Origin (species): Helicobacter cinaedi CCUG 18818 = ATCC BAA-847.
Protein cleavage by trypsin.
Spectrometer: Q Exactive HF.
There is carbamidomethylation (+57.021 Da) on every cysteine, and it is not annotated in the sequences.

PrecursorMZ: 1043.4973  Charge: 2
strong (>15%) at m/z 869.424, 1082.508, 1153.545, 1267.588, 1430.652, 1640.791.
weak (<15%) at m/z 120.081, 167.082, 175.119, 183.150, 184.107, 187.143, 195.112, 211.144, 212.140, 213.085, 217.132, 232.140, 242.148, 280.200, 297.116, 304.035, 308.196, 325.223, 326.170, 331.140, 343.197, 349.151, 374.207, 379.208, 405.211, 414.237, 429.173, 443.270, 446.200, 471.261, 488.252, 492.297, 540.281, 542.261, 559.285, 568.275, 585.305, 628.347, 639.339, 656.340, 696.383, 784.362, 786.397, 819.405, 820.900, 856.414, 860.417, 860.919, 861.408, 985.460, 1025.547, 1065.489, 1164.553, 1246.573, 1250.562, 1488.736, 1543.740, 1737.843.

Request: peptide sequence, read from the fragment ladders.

In neutral form, the 2+ precursor at m/z 1043.4973 has a mass of 2084.980 Da.

From the C-terminus, the y series, with water plus one proton (19.018) as its origin:
y1 175.119: +156.101 = R
y2 232.140: +57.021 = G
y3 379.208: +147.068 = F
y4 492.297: +113.089 = L/I
y6 696.383: +204.086 = a gap that may be F + G (this step gives no order)
y7 856.414: +160.031 = C(+57.02)
y8 985.460: +129.046 = E
y9 1082.508: +97.048 = P
y10 1153.545: +71.037 = A
y11 1267.588: +114.043 = N
y12 1430.652: +163.064 = Y
y13 1543.740: +113.088 = L/I
y14 1640.791: +97.051 = P
y15 1737.843: +97.052 = P
Spacing between the final y ion and MH+: 348.14 = an unresolved gap

b ladder (N-terminus first), start = proton (1.007):
b 349.151: +348.144 = an unresolved gap
b 446.200: +97.049 = P
b 656.340: +210.140 = a gap that may be L/I + P (this step gives no order)
b 819.405: +163.065 = Y

Result: (348.144 Da)PPLYNAPEC(204.086 Da)LFGR, incomplete where a mass is shown. Read L as L or I.

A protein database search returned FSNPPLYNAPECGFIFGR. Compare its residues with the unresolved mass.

Gap 348.144 -> FSN (348.143)
Gap 204.086 -> GF (204.090)
The peptide's calculated mass is 2084.978 Da.

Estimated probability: 99%
Annotated peaks: 120.08 (Imm-F); 175.12 (y1); 183.15 (internal PL-CO); 195.11 (internal PP); 211.14 (internal PL); 232.14 (y2); 308.20 (internal PPL); 331.14 (b3-H2O); 349.15 (b3); 374.21 (internal PLY); 379.21 (y3); 429.17 (b4-NH3); 446.20 (b4); 471.26 (internal PPLY); 488.25 (internal PLYN); 492.30 (y4); 559.29 (internal PLYNA); 568.28 (y10-H2O++); 585.31 (internal PPLYN); 628.35 (a6); 656.34 (b6); 696.38 (y6); 819.41 (b7); 820.90 (y14++); 856.41 (y7); 860.42 (y15-H2O++); 860.92 (y15-NH3++); 869.42 (y15++); 985.46 (y8); 1065.49 (y9-NH3); 1082.51 (y9); 1153.55 (y10); 1250.56 (y11-NH3); 1267.59 (y11); 1430.65 (y12); 1543.74 (y13); 1640.79 (y14); 1737.84 (y15)